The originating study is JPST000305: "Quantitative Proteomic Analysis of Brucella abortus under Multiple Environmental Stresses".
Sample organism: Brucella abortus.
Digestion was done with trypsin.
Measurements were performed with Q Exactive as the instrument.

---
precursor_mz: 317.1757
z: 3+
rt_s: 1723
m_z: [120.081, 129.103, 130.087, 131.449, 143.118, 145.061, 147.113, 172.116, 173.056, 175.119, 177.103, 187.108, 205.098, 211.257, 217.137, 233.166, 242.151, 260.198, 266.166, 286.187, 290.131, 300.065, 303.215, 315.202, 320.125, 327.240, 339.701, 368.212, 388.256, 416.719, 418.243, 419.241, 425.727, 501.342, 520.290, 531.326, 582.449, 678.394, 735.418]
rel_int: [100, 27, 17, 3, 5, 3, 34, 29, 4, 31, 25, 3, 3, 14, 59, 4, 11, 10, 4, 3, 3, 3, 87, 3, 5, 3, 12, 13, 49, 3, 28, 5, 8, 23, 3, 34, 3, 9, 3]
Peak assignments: immonium F (120.081), DG-CO internal (145.061), DG internal (173.056), y1 (175.119), GF-CO internal (177.103), a2 (187.108), GF internal (205.098), y4^2 (266.166), y2-NH3 (286.187), y2 (303.215), DGF internal (320.125), y5^2 (339.701), y6^2 (368.212), y7-H2O^2 (416.719), y3 (418.243), y7^2 (425.727), y4 (531.326), y5 (678.394), y6 (735.418)
Shortlist:
- VDGFLDKR (near certain)
PTMs: none; Theoretical neutral mass: 948.5029 Da; Share of listed intensity explained: 55%; Bonds covered: 7 of 7; Measured neutral mass: 948.505 Da